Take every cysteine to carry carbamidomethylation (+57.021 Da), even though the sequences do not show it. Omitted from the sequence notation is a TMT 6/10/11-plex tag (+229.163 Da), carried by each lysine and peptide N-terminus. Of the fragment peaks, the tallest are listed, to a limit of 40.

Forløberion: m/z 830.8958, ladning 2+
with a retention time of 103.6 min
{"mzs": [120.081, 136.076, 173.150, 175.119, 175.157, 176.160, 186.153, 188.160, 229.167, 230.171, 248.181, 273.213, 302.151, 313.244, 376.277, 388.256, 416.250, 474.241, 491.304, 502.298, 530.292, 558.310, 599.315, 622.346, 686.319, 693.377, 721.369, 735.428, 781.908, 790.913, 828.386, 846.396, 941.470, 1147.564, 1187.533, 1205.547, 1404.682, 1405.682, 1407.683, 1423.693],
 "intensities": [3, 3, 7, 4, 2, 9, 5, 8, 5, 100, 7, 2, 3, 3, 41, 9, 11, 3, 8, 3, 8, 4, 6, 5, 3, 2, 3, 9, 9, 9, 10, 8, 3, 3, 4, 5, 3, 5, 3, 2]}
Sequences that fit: {"WNS(ph)NDLMDK": "almost certain"}
Calculated mass: 1659.7734 Da | Matched intensity: 68% | Protein's organism: Mus musculus | Precursor neutral mass: 1659.777 Da
Ion assignments: 376.277 y1; 491.304 y2; 622.346 y3; 735.428 y4; 416.250 b1; 530.292 b2; 474.241 y6-NH3++; 1147.564 y8-H3PO4; 599.315 b3-H3PO4; 828.386 b5-H3PO4; 941.470 b6-H3PO4; 1187.533 b8-H3PO4; 388.256 a1; 502.298 a2; 781.908 parent-H3PO4++; 230.171 cleaved tag

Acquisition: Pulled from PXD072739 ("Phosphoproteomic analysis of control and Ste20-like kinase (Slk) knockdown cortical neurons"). Sample origin: Mus musculus. Proteins were digested with trypsin. The measurements used Q Exactive as the mass spectrometer and HCD for fragmentation.